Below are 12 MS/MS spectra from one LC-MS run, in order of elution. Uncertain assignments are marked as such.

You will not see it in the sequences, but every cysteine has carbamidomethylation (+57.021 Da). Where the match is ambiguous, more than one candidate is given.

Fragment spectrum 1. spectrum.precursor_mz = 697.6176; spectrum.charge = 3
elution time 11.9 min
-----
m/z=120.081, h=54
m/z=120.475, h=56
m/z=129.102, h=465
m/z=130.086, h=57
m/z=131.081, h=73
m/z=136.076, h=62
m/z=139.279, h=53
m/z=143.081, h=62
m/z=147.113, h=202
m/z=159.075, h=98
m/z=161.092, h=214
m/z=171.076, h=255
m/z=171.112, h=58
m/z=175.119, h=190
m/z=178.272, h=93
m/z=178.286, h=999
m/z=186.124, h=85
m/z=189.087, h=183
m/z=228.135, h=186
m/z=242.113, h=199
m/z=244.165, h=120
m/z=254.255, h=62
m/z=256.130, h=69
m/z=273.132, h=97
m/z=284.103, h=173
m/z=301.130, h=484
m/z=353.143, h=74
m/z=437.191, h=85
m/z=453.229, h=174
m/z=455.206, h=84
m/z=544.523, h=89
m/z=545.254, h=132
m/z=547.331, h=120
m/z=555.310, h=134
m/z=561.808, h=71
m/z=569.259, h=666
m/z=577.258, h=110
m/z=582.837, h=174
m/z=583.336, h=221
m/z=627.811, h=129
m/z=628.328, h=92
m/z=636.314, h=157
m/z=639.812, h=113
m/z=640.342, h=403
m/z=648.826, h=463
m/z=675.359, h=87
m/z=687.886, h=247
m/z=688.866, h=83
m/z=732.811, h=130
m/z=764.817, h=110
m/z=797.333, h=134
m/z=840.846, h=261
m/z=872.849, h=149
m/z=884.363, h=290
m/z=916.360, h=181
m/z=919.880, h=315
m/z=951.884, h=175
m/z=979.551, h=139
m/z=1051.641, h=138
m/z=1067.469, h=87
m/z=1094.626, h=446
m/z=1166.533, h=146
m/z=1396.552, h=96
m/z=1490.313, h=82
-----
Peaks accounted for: 120.081 is immonium F, 161.092 is a_2, 171.076 is b_2-H2O, 175.119 is y_1, 189.087 is b_2, 242.113 is b_3-H2O, 453.229 is y_3, 569.259 is y_10 2+, 732.811 is y_13-CH4SO 2+, 764.817 is y_13 2+, 840.846 is y_15-CH4SO 2+, 872.849 is y_15 2+, 884.363 is y_16-CH4SO 2+, 916.360 is y_16 2+, 919.880 is y_17-CH4SO 2+, 951.884 is y_17 2+
Candidate peptides:
1) TSASSEM(ox)EDGPSGRDDFMR: strong, 90%
Theoretical neutral mass: 2089.8317 Da

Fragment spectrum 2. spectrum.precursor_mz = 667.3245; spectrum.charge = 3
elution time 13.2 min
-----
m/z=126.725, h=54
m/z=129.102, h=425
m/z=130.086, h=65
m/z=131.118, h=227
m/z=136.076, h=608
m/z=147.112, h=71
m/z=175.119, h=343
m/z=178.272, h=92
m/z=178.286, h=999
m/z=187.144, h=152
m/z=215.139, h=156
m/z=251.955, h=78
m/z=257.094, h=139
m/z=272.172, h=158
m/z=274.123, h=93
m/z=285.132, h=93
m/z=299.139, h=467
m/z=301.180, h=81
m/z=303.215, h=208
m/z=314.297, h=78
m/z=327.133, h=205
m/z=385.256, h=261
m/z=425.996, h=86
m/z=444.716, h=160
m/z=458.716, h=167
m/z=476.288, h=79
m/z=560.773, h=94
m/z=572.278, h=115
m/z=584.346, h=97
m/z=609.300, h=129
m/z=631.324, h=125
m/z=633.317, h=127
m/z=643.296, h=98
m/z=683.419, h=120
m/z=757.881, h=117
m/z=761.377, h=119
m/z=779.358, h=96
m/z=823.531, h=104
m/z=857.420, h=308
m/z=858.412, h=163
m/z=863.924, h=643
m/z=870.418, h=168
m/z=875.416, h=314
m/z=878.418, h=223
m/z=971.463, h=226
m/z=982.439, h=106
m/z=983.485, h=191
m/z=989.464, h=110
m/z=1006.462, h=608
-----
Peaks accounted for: 175.119 is y_1, 272.172 is y_2, 274.123 is b_2, 385.256 is y_3, 458.716 is b_7 2+, 572.278 is b_9 2+, 631.324 is y_5, 757.881 is y_12 2+, 779.358 is b_6, 857.420 is y_7, 863.924 is y_14 2+, 971.463 is y_8
Candidate peptides:
1) ICPDRHHINPEMDIPR: very strong, 99%
Theoretical neutral mass: 1998.9516 Da

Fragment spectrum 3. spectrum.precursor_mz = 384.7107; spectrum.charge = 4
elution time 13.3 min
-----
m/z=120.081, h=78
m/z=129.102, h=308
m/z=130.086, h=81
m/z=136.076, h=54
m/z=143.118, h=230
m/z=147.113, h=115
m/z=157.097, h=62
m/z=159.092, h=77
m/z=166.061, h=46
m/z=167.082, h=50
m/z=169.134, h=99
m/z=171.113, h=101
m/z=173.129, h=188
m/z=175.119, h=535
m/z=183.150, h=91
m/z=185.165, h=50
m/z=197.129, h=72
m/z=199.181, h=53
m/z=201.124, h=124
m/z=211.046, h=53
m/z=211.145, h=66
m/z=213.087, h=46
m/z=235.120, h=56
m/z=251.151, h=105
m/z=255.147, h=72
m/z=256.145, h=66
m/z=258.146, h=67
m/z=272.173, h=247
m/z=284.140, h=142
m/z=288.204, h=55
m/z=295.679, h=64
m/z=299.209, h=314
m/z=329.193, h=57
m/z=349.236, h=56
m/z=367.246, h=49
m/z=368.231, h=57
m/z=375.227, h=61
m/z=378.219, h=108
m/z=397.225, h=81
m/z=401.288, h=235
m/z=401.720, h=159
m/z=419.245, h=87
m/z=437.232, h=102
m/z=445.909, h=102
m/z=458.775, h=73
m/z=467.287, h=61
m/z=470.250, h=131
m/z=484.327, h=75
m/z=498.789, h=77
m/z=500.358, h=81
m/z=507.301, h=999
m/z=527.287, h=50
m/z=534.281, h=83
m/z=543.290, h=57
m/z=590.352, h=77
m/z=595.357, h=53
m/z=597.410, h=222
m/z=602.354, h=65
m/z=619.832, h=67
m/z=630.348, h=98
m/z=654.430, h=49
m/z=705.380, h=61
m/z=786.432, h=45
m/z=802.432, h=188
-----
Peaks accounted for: 129.102 is y_1-H2O, 130.086 is y_1-NH3, 147.113 is y_1, 159.092 is immonium W, 173.129 is a_2, 201.124 is b_2, 258.146 is y_2-H2O, 295.679 is y_5 2+, 375.227 is y_3, 397.225 is int PWI, 401.720 is y_7 2+, 437.232 is int WIH, 445.909 is y_11 3+, 470.250 is y_8 2+, 527.287 is int PDSKV, 534.281 is int PWIH, 590.352 is y_5, 619.832 is y_10 2+, 705.380 is y_6, 802.432 is y_7
Candidate peptides:
1) LSPWIHPDSKVEK: very strong, 99%
Theoretical neutral mass: 1534.8144 Da

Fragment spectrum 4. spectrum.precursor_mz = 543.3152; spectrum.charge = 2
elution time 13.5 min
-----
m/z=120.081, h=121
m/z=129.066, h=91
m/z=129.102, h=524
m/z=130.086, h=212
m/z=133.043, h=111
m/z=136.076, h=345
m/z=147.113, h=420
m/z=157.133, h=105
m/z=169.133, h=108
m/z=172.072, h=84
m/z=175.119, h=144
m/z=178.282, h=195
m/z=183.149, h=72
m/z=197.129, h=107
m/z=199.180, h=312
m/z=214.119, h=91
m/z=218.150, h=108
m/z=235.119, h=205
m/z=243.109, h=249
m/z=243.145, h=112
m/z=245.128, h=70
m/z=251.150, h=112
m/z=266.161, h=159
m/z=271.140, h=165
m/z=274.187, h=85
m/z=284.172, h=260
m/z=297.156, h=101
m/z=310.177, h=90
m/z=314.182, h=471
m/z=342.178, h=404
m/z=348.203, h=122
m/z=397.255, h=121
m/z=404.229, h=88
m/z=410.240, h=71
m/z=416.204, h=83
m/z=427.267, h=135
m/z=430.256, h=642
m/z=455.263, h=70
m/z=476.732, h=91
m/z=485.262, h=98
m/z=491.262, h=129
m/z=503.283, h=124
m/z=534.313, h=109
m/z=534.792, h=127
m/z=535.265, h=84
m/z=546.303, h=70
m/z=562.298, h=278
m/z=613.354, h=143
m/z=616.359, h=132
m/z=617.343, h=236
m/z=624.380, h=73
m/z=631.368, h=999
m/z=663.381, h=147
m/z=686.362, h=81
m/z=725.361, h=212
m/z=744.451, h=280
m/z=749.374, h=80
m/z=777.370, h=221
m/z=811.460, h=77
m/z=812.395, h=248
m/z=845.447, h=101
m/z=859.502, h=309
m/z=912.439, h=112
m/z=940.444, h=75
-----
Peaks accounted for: 129.102 is y_1-H2O, 130.086 is y_1-NH3, 147.113 is y_1, 243.109 is b_3, 266.161 is y_2-H2O, 284.172 is y_2, 534.313 is y_4, 534.792 is prec-NH3 2+
Candidate peptides:
1) NAGPVLIHHK: weak, 50%
2) another sequence or form: weak, 50%

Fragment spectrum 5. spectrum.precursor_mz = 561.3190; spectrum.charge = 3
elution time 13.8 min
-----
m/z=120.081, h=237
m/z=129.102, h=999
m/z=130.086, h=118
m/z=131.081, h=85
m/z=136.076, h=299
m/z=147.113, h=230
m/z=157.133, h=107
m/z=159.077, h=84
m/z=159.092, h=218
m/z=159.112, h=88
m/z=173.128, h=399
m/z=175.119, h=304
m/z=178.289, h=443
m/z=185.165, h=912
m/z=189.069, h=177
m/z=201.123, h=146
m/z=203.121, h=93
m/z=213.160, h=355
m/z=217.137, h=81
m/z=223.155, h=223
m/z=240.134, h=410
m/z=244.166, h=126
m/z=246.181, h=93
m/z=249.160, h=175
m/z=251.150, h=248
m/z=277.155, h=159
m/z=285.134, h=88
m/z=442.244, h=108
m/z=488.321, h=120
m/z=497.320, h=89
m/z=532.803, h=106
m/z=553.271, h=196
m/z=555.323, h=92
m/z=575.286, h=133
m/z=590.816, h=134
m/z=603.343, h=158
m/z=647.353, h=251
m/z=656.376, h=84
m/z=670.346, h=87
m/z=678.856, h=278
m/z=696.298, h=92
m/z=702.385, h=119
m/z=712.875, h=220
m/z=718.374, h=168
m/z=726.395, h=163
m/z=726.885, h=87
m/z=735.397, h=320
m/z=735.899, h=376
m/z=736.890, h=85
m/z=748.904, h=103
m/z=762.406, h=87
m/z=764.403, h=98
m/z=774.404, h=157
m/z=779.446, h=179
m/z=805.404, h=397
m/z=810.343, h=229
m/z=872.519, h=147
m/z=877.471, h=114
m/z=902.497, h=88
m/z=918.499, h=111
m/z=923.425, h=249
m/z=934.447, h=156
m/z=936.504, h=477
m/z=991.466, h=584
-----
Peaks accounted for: 120.081 is immonium F, 129.102 is y_1-H2O, 130.086 is y_1-NH3, 136.076 is immonium Y, 147.113 is y_1, 185.165 is a_2, 213.160 is b_2, 442.244 is y_4, 532.803 is y_9 2+, 555.323 is y_5, 670.346 is y_11-NH3 2+, 678.856 is y_11 2+, 702.385 is y_6, 726.395 is y_12-H2O 2+, 726.885 is y_12-NH3 2+, 735.397 is y_12 2+, 735.899 is y_12 2+ isotope, 918.499 is y_8-H2O, 936.504 is y_8
Candidate peptides:
1) VILYEKPHFLGHTK: very strong, 99%
Theoretical neutral mass: 1680.9352 Da

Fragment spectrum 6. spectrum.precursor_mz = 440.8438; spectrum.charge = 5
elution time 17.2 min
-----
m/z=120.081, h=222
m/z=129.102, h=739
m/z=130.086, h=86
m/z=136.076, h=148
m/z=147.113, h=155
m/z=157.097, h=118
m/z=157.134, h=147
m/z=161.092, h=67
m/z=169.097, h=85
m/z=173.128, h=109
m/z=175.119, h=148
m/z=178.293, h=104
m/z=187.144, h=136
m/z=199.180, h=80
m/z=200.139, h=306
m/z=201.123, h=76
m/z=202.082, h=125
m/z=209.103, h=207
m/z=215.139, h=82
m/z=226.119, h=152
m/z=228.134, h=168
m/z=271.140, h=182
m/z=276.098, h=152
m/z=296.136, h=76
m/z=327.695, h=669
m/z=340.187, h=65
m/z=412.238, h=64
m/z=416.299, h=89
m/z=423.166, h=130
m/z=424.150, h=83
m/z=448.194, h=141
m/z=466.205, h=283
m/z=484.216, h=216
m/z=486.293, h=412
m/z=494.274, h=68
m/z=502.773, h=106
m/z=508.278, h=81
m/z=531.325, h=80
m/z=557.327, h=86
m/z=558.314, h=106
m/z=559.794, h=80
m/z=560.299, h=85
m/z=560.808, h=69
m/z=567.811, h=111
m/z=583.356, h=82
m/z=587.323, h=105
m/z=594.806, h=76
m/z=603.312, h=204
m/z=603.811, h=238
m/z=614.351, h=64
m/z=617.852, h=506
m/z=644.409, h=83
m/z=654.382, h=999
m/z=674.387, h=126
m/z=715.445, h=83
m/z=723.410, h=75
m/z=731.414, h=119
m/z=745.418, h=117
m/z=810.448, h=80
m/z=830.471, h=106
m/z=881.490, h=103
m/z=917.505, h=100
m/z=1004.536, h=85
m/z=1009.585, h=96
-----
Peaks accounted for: 120.081 is immonium F, 129.102 is y_1-H2O, 130.086 is y_1-NH3, 147.113 is y_1, 209.103 is b_2, 271.140 is int GVN, 296.136 is b_3, 412.238 is y_11 3+, 466.205 is b_5-H2O, 484.216 is b_5, 560.808 is y_10-NH3 2+, 617.852 is y_11 2+, 674.387 is y_12 2+, 731.414 is y_13 2+, 810.448 is y_7, 881.490 is y_8, 1009.585 is y_9
Candidate peptides:
1) AHSSTVGVNLPQKASGFLMKK: very strong, 99%
Theoretical neutral mass: 2199.1834 Da

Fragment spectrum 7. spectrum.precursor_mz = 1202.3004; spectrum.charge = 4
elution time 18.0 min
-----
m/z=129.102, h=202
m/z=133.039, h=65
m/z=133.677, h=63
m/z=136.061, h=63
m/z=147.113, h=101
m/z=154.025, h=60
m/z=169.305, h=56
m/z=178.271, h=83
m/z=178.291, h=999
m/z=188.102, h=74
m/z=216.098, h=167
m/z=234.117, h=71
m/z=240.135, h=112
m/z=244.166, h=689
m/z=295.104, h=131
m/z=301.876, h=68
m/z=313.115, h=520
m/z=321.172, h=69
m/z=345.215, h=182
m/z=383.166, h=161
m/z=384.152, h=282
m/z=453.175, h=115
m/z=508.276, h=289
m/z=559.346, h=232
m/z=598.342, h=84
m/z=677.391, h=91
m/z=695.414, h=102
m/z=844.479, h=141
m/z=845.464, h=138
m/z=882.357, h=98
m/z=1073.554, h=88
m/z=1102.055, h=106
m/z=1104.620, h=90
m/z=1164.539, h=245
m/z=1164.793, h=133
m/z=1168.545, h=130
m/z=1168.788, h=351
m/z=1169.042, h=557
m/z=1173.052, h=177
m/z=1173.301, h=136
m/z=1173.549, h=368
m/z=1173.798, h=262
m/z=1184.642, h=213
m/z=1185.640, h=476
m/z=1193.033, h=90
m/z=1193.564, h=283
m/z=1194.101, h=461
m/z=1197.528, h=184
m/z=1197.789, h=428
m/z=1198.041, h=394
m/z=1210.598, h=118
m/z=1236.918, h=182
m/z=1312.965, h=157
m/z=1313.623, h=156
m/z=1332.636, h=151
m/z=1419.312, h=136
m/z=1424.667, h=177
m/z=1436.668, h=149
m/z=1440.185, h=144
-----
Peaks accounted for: none made
Candidate peptides: no confident match

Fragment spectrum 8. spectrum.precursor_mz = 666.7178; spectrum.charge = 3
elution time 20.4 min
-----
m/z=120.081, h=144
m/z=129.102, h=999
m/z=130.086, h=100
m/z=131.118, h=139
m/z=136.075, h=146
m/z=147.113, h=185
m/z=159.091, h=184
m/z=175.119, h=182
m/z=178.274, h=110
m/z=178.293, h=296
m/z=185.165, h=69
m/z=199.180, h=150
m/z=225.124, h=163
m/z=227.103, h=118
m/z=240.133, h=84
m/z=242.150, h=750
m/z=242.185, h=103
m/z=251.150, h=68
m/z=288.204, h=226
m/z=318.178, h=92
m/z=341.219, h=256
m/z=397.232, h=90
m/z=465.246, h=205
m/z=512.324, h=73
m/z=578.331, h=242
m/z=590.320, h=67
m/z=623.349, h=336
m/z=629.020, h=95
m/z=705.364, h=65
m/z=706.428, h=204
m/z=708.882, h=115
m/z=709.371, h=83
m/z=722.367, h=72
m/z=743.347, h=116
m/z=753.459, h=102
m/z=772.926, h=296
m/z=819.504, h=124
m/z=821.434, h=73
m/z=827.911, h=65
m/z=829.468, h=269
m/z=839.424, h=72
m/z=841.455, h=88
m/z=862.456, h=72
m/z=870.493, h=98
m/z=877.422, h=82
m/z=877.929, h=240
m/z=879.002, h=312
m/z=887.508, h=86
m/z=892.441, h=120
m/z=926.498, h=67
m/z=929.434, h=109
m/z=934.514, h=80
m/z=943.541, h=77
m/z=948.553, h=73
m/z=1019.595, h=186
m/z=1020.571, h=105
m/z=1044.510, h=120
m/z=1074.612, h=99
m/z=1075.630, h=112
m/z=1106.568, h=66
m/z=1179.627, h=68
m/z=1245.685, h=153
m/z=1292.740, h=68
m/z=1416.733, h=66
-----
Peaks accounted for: 120.081 is immonium F, 129.102 is y_1-H2O, 130.086 is y_1-NH3, 147.113 is y_1, 225.124 is b_2-NH3, 227.103 is int PE, 242.150 is b_2, 242.185 is int IK, 318.178 is y_3, 341.219 is b_3, 465.246 is y_4, 578.331 is y_5, 590.320 is b_11 2+, 623.349 is y_11 2+, 629.020 is y_17 3+, 706.428 is y_6, 708.882 is y_13 2+, 753.459 is b_7, 772.926 is y_14 2+, 819.504 is y_7, 829.468 is y_15 2+, 870.493 is y_16-NH3 2+, 879.002 is y_16 2+, 934.514 is y_17-NH3 2+, 948.553 is y_8, 1019.595 is y_9, 1179.627 is b_11, 1245.685 is y_11, 1416.733 is y_13
Candidate peptides:
1) IQVIKGNPEAEIKIFGNK: very strong, 99%
Theoretical neutral mass: 1997.1310 Da

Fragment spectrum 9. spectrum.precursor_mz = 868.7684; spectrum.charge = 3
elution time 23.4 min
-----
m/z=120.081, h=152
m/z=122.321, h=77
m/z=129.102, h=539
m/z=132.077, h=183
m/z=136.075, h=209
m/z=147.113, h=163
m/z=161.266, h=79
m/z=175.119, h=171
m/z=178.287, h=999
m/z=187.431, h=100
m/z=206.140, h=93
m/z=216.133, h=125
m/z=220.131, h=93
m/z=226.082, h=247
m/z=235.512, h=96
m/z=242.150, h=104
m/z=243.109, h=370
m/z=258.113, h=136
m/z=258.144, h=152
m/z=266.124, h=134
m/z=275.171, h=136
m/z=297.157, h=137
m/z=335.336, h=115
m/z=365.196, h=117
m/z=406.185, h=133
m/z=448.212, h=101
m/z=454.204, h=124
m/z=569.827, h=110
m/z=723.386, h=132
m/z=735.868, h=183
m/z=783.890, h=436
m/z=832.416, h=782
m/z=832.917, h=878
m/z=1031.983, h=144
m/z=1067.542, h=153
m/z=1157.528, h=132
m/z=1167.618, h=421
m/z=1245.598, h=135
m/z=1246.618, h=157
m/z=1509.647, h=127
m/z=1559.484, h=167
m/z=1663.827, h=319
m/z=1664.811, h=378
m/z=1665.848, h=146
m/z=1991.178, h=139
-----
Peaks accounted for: 120.081 is immonium F, 175.119 is y_1, 226.082 is b_2-NH3, 243.109 is b_2, 406.185 is y_3, 454.204 is b_5-H2O, 783.890 is y_13 2+, 832.416 is y_14 2+, 832.917 is y_14 2+ isotope, 1663.827 is y_14
Candidate peptides:
1) NQASAIQEVPPPKSFTFLQDACR: strong, 90%
Theoretical neutral mass: 2603.2802 Da

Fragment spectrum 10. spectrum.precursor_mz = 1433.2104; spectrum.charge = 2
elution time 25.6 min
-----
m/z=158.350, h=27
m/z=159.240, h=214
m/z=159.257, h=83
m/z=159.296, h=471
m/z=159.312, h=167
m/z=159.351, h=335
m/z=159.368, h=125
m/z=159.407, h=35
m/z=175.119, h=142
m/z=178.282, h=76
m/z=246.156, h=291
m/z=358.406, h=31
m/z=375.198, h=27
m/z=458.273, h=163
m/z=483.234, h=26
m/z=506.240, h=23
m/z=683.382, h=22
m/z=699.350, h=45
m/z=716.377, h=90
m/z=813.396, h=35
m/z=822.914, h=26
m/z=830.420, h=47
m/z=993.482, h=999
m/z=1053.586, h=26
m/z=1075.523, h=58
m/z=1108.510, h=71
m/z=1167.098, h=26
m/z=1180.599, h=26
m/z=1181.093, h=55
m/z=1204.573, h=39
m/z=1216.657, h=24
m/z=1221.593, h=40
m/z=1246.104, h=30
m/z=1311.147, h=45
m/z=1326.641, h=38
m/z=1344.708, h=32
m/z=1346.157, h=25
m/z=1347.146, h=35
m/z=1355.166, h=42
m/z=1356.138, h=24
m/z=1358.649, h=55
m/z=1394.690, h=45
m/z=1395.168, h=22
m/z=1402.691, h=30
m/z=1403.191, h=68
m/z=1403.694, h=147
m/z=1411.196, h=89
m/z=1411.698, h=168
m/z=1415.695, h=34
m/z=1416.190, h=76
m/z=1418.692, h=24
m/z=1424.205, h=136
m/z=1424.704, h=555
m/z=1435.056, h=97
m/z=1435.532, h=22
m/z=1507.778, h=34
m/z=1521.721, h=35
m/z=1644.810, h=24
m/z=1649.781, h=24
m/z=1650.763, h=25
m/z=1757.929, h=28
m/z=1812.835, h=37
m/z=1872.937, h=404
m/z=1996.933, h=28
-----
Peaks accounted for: 175.119 is y_1, 246.156 is y_2, 375.198 is y_3, 458.273 is b_4, 483.234 is int PQWA, 506.240 is y_4, 683.382 is b_6, 699.350 is y_6-NH3, 716.377 is y_6, 813.396 is y_7-NH3, 822.914 is b_13 2+, 830.420 is y_7, 993.482 is y_8, 1053.586 is b_9, 1075.523 is b_17 2+, 1108.510 is y_9, 1180.599 is b_19 2+, 1181.093 is b_19 2+ isotope, 1204.573 is y_19 2+, 1216.657 is b_10, 1221.593 is y_10, 1246.104 is b_20 2+, 1344.708 is b_11, 1346.157 is b_22 2+, 1358.649 is y_11, 1424.205 is prec-H2O 2+, 1424.704 is prec-NH3 2+, 1507.778 is b_12, 1521.721 is y_12, 1649.781 is y_13, 1757.929 is b_14, 1812.835 is y_14, 1872.937 is b_15
Candidate peptides:
1) LTSRPQWALYQYHIDYNPLMEAR: very strong, 99%
Theoretical neutral mass: 2864.4068 Da

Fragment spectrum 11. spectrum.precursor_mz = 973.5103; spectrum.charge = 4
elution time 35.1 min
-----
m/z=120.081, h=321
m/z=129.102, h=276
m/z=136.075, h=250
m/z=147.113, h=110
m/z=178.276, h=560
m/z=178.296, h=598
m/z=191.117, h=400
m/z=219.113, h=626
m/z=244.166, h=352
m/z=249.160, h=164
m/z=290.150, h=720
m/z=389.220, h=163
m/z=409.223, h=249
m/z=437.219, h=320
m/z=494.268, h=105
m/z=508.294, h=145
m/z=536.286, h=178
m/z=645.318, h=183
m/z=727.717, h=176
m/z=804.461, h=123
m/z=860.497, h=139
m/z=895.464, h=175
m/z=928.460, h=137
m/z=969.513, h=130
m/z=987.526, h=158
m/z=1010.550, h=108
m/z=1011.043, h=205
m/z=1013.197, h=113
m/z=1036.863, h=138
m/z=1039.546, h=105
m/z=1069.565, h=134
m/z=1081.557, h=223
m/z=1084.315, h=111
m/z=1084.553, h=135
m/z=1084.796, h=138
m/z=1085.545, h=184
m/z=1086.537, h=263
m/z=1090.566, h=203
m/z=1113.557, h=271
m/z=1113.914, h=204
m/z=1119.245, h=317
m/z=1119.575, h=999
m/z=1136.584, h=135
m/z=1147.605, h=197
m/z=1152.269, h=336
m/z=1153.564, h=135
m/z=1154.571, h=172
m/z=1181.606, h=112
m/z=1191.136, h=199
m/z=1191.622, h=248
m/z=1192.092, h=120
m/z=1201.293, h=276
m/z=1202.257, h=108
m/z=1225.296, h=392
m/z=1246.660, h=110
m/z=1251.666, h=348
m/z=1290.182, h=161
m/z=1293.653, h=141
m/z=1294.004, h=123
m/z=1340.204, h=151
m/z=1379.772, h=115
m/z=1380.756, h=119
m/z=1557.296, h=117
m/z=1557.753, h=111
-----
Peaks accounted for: 120.081 is immonium F, 129.102 is y_1-H2O, 147.113 is y_1, 191.117 is a_2, 219.113 is b_2, 244.166 is y_2, 290.150 is b_3, 409.223 is a_4, 437.219 is b_4, 508.294 is a_5, 536.286 is b_5, 645.318 is y_6, 895.464 is y_8, 1010.550 is y_19 2+, 1011.043 is y_19 2+ isotope, 1081.557 is y_10, 1090.566 is y_20 2+, 1119.245 is y_31 3+, 1119.575 is y_31 3+ isotope, 1152.269 is y_32 3+, 1201.293 is y_33 3+, 1251.666 is y_12, 1290.182 is y_24 2+, 1379.772 is y_13
Candidate peptides:
1) AFAFVTFADDKVAQSLCGEDLIIKGISVHISNAEPK: strong, 90%
Theoretical neutral mass: 3889.9924 Da

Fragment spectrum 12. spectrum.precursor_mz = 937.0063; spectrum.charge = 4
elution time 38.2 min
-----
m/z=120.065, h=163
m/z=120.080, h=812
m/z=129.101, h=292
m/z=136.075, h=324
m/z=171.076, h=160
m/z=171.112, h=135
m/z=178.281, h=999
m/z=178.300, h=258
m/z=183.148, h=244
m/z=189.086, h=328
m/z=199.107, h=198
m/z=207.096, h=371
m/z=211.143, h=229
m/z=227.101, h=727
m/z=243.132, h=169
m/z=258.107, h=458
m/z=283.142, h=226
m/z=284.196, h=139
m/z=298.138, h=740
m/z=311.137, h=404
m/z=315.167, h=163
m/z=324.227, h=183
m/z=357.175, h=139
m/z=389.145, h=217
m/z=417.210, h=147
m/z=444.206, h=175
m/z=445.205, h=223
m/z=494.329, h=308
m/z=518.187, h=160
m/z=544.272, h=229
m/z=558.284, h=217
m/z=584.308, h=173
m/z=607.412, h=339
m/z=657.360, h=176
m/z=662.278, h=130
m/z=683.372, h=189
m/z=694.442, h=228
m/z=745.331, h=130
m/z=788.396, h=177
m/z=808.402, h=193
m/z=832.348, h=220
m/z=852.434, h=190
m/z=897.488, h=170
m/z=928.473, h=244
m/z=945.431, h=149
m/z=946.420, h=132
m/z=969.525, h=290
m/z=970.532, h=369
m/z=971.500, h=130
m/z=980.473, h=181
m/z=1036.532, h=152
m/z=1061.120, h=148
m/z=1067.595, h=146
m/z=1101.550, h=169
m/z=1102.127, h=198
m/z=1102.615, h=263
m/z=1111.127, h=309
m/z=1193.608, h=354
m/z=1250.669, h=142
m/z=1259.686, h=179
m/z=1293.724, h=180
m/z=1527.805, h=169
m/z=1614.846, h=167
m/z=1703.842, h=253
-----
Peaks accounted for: 120.065 is y_1, 120.080 is immonium F, 171.112 is b_2, 189.086 is y_2-H2O, 207.096 is y_2, 284.196 is b_3, 298.138 is int PEA, 324.227 is int LPL, 357.175 is int NLE, 444.206 is int SNLE, 445.205 is int PEAF, 494.329 is b_5, 544.272 is int PEAFV, 607.412 is b_6, 657.360 is int PEAFVL, 694.442 is b_7, 1067.595 is b_10, 1102.127 is b_21-H2O 2+, 1102.615 is b_21-NH3 2+, 1111.127 is b_21 2+, 1259.686 is b_24 2+
Candidate peptides:
1) LGLPLLSPEFLLTGVLKQEATPEAFVLSNLEMSST: strong, 90%
Theoretical neutral mass: 3743.9947 Da

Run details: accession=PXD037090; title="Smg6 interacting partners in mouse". The sample analysed here came from Mus musculus. Recorded for this sample: material: chromatoid body from testis; genotype: control (Smg6 floxed, Ngn3-Cre negative); extract: DDX4 immunoprecipitation (chromatoid body isolation). Proteins were digested with trypsin. Data were collected with HCD fragmentation on LTQ Orbitrap Elite.